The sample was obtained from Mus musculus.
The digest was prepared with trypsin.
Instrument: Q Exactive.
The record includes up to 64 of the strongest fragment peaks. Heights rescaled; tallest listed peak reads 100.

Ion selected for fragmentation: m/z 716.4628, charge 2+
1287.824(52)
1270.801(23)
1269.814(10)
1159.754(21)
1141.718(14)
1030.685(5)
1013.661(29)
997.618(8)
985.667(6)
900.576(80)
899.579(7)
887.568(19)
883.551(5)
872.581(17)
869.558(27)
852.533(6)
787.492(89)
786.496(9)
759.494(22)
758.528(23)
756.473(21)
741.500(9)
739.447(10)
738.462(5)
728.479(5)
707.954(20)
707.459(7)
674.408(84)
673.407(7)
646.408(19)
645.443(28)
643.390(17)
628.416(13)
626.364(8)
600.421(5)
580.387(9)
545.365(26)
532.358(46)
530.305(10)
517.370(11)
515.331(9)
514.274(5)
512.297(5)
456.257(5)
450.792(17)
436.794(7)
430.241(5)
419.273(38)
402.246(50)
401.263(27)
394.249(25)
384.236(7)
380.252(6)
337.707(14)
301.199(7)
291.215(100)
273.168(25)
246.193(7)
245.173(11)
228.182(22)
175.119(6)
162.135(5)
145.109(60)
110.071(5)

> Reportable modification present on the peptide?
Yes, an iTRAQ 4-plex tag on the N-terminus, an iTRAQ 4-plex tag on K2 and an iTRAQ 4-plex tag on K8.

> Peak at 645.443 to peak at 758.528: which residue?
The distance between the peaks is 113.085, which fits the residue mass of leucine or isoleucine (L/I), 113.084.

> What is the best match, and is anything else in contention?
(+144.10)-QK(+144.10)ELLLQK(+144.10)
Assignment confidence: secure

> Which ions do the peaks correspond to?
291.215 = y1, 419.273 = y2, 532.358 = y3, 645.443 = y4, 758.528 = y5, 887.568 = y6, 580.387 = y7++, 273.168 = b1, 545.365 = b2, 674.408 = b3, 787.492 = b4, 394.249 = b4++, 900.576 = b5, 450.792 = b5++, 1013.661 = b6, 1141.718 = b7, 401.263 = y2-H2O, 402.246 = y2-NH3, 515.331 = y3-NH3, 628.416 = y4-NH3, 741.500 = y5-NH3, 869.558 = y6-H2O, 883.551 = b5-NH3, 245.173 = a1, 517.370 = a2, 646.408 = a3, 759.494 = a4, 872.581 = a5, 985.667 = a6, 707.459 = prec-H2O++, 707.954 = prec-NH3++, 145.109 = tag ion